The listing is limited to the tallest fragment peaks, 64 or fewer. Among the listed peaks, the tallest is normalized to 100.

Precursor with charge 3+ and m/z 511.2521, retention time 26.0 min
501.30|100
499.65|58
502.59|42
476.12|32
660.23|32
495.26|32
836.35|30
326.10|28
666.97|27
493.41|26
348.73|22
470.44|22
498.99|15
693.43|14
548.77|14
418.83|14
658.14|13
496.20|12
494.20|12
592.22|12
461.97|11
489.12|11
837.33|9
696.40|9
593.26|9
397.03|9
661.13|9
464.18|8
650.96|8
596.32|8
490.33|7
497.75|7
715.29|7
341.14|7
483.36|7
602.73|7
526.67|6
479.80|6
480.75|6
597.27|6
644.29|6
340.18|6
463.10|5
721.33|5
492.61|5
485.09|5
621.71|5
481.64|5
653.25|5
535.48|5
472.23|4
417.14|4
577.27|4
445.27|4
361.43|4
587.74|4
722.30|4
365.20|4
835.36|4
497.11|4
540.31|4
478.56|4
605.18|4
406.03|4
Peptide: KVLGNPSN[Deamidated]EEMNAK
Certainty: 50%
Other possibilities: KVLGNPSNEEMN[Deamidated]AK (40%)
Source protein: Myosin light chain 1/3, skeletal muscle isoform (Myl1, P05977)
Protein's organism: Mus musculus
Precursor neutral mass: 1530.734 Da
Peak labels, taking the likeliest candidate:
341.14  b3
348.73  b7 2+
418.83  y7 2+
461.97  b9-H2O 2+ or y8 2+
495.26  b5-NH3
496.20  b5-NH3 isotope
592.22  y5
596.32  y11 2+
658.14  b12 2+
693.43  b13 2+ or y13-H2O 2+
696.40  b7
721.33  y6
836.35  y7
837.33  y7 isotope

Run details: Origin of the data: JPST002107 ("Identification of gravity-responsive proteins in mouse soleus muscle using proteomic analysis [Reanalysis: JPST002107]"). Origin (species): Mus musculus. Sample conditions: strain: C57BL/6J; material: soleus muscle; treatment: hypergravity. Enzymatic digestion was performed using trypsin. MS instrument: LTQ Orbitrap Elite. Fragment tolerance: 0.5 m/z.